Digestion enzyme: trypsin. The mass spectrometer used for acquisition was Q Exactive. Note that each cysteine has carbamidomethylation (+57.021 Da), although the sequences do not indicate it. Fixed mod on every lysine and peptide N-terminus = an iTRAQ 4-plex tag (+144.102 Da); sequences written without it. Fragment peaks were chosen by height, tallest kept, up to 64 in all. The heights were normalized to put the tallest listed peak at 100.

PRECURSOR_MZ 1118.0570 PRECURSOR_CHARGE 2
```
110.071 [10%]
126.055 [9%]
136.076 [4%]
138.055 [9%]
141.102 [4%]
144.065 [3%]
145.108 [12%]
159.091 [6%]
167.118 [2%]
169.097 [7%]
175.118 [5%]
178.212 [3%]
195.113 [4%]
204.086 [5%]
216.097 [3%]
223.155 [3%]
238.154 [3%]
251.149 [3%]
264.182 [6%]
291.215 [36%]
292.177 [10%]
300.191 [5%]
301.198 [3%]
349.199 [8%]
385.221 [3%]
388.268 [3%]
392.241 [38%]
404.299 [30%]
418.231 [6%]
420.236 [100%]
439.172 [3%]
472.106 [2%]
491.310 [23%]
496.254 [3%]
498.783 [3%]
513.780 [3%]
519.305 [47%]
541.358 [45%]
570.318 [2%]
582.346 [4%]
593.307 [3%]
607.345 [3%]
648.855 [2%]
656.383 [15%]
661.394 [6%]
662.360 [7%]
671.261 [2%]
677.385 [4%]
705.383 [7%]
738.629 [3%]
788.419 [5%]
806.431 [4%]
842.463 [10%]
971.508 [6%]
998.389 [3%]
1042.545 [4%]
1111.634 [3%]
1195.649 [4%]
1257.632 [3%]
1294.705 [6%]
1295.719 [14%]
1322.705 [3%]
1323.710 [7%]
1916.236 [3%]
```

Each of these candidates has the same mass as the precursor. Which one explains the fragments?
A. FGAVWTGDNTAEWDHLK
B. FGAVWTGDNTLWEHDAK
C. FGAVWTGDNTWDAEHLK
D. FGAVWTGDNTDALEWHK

The answer is A, FGAVWTGDNTAEWDHLK.

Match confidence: 99%
Assigned peaks: 291.215 y1 | 404.299 y2 | 541.358 y3 | 656.383 y4 | 842.463 y5 | 971.508 y6 | 1042.545 y7 | 1257.632 y9 | 292.177 b1 | 349.199 b2 | 420.236 b3 | 519.305 b4 | 705.383 b5 | 806.431 b6 | 788.419 b6-H2O | 264.182 a1 | 392.241 a3 | 491.310 a4 | 677.385 a5 | 216.097 int. NT | 223.155 int. HL-CO | 251.149 int. HL | 439.172 int. WDH | 110.071 H immonium | 159.091 W immonium | 145.108 tag ion